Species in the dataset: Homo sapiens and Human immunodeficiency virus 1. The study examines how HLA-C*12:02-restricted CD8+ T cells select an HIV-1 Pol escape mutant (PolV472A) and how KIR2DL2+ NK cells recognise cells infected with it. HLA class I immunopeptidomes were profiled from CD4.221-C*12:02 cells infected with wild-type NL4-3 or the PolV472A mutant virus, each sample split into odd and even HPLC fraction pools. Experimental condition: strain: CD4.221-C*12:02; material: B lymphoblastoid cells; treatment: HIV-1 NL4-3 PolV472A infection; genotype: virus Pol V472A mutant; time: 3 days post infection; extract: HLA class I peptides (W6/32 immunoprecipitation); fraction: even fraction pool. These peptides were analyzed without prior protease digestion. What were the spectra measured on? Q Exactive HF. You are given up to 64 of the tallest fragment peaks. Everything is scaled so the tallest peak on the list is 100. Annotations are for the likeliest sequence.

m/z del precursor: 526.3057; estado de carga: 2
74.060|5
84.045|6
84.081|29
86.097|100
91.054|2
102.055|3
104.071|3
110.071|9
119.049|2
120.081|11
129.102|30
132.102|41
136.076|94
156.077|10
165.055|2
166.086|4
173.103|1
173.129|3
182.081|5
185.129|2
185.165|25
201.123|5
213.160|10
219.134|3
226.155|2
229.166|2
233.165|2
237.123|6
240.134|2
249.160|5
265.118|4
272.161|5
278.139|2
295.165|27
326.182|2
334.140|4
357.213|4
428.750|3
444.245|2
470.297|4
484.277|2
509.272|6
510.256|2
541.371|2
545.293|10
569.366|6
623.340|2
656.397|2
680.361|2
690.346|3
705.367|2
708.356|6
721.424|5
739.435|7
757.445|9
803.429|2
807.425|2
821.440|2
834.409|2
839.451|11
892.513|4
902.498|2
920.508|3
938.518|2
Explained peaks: T immonium 74.060; E-H2O immonium 84.045; K-NH3 immonium 84.081; L/I immonium 86.097; E immonium 102.055; y1 132.102; Y immonium 136.076; a2 185.165; b2 213.160; int. TY-CO 237.123; int. TY 265.118; y2 295.165; int. VKE 357.213; int. KEVS 444.245; b4 470.297; a5 541.371; b5 569.366; b6 656.397; b7-H2O 739.435; b7 757.445; y7-H2O 821.440; y7 839.451; a8 892.513; b8-H2O 902.498; b8 920.508; y8 938.518
Leading candidate: IVKEVSTYI, 0.99
Modified residues: none
Calculated mass: 1050.5961 Da
Cleavages seen: 7 of 8
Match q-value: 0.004
Precursor neutral mass: 1050.597 Da